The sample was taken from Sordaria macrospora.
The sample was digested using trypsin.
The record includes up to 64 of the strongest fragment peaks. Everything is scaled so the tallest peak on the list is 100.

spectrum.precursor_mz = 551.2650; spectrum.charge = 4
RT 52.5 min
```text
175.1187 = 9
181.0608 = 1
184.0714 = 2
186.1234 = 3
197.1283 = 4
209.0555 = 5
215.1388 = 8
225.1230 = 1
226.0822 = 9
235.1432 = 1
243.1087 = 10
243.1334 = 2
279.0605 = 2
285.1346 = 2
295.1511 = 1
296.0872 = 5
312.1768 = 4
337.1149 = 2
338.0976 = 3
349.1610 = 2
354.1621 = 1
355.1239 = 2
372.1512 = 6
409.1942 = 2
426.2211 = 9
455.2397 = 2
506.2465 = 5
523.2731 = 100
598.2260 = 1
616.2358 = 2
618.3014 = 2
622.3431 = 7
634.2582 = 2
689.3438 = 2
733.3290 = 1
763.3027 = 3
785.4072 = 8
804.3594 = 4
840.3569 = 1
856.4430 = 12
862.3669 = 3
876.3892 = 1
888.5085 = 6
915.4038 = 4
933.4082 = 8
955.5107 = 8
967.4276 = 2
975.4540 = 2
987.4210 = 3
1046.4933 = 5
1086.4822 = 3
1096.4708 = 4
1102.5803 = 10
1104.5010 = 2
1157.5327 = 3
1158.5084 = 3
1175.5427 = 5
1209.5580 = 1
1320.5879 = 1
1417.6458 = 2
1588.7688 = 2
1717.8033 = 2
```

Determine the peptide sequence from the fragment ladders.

Taking the precursor at m/z 551.2650 with its charge of 4+, we get a neutral mass of 2201.031 Da.

y ladder as read from the C-terminus, with water plus a proton (19.018) as the base:
y1 175.1187: +156.1009 = R
y2 312.1768: +137.0581 = H
y3 426.2211: +114.0443 = N
y4 523.2731: +97.0520 = P
y5 622.3431: +99.0700 = V
y6 785.4072: +163.0641 = Y
y7 856.4430: +71.0358 = A
y8 955.5107: +99.0677 = V
y9 1102.5803: +147.0696 = F
y(n) 1588.7688: +486.1885 = a gap of unknown composition
y(n) 1717.8033: +129.0345 = E
What remains between the final y ion and the whole peptide (MH+)? 484.23 = a gap of unknown composition

b ions, from the N-terminus, starting at a proton (1.007):
b2 243.1087: +242.1014 = a gap, perhaps N + Q
b3 372.1512: +129.0425 = E
b(n) 1417.6458: +1045.4946 = a gap of unknown composition

Given the precursor mass, the b ion at 372.1512 and the y ion at 1717.8033 break bonds that are 113.09 apart: L/I

These steps get as far as <gap 242.1014>ELE<gap 486.1885>FVAYVPNHR, leaving the gaps open. L stands for leucine or isoleucine, which have the same mass.

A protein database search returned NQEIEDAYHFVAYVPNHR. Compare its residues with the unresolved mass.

NQ weighs 242.102, for the gap of 242.1014.
DAYH weighs 486.186, for the gap of 486.1885.
Total: 2201.029 Da calculated, 2201.031 Da from the precursor.

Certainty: very high
What each peak is: 175.12 y1, 197.13 internal-VP, 215.14 internal-EI-CO, 225.12 internal-EI-H2O, 226.08 b2-NH3, 243.11 b2, 243.13 internal-EI, 285.13 internal-HF, 295.15 y2-NH3, 312.18 y2, 349.16 internal-PNH, 355.12 b3-NH3, 372.15 b3, 409.19 y3-NH3, 426.22 y3, 455.24 internal-HFVA, 506.25 y4-NH3, 523.27 y4, 622.34 y5, 785.41 y6, 856.44 y7, 955.51 y8, 1102.58 y9, 1417.65 b12, 1588.77 y13, 1717.80 y14